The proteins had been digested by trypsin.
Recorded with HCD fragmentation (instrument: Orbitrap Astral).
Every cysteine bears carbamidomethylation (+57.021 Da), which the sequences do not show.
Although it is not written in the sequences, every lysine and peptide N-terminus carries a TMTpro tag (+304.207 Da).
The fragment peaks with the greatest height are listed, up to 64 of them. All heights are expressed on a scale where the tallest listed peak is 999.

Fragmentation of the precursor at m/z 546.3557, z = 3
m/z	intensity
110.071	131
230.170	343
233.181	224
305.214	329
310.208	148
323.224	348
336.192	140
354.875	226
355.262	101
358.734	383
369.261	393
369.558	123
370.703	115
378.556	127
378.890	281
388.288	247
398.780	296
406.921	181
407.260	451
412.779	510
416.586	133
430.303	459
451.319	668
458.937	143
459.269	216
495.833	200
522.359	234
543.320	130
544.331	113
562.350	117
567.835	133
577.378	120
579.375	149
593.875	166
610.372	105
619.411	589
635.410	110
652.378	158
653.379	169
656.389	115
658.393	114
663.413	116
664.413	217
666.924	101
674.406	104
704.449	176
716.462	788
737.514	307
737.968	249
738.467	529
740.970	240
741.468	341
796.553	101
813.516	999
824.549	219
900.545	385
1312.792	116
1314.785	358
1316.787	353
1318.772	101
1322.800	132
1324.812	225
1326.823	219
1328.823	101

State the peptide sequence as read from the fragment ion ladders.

The precursor has m/z 546.3557 and charge 3+, which gives a neutral mass of 1636.045 Da.

For the y series, read from the C-terminus and start from water plus a proton (19.018):
y1 451.319: +432.301 = K(+304.21)
y2 522.359: +71.040 = A
y3 619.411: +97.052 = P
y4 716.462: +97.051 = P
y5 813.516: +97.054 = P
y6 900.545: +87.029 = S
Delta mass, final y ion to intact peptide (MH+): 736.51 = K(+304.21) with the terminal +304.21

The b series is read from the N-terminus and starts from a proton (1.007):
b1 737.514: +736.507 = K(+304.21) with the terminal +304.21
b2 824.549: +87.035 = S

The sequence assigned to this spectrum is KSPPPAK, and its computed mass is 1636.049 Da.

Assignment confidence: confident
Peak identities:
* 813.52 = y5
* 716.46 = y4
* 451.32 = y1
* 619.41 = y3
* 412.78 = b2++
* 407.26 = y5++
* 369.26 = b1++
* 900.55 = y6
* 358.73 = y4++
* 305.21 = tag ion
* 737.51 = b1
* 522.36 = y2
* 824.55 = b2
* 593.88 = b6++
* 310.21 = y3++
* 796.55 = a2